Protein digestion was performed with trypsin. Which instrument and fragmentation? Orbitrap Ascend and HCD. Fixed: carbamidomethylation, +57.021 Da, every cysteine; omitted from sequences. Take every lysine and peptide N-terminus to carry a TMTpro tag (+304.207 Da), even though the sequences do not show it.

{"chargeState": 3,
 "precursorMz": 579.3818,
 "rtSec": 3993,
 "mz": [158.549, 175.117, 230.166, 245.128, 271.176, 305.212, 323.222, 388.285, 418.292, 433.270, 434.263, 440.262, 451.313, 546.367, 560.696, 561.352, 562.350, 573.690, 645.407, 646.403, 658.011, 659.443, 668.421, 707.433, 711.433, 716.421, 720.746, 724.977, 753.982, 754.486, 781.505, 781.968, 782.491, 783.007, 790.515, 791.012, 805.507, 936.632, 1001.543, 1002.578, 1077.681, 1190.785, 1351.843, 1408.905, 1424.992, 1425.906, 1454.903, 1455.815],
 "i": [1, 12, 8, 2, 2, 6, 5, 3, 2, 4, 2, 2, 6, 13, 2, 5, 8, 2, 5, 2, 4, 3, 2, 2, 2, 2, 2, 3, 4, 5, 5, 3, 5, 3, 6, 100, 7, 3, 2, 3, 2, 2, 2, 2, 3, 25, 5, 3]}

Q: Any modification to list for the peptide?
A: None to report.

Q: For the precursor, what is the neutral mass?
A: 1735.124 Da; that is (m/z − 1.00728) times 3.

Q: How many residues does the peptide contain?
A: 9 residues in total.

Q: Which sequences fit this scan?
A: QIIKPFILR [0.99]

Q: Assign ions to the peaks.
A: 175.117 = y1, 645.407 = y5, 1190.785 = y7, 433.270 = b1, 546.367 = b2, 659.443 = b3, 724.977 = b7(2+), 781.505 = b8(2+), 271.176 = y2-NH3, 305.212 = intact tag

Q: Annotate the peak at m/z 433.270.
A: The peak at m/z 433.270 is assigned to b1, which represents the first residue (Q), charge 1+.

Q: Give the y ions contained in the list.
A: y1, y5 and y7.

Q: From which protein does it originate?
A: SWI/SNF-related matrix-associated actin-dependent regulator of chromatin subfamily A containing DEAD/H box 1 (SMARCAD1, Q9H4L7, Homo sapiens), residues 713 to 721 (shared; other genes: 1).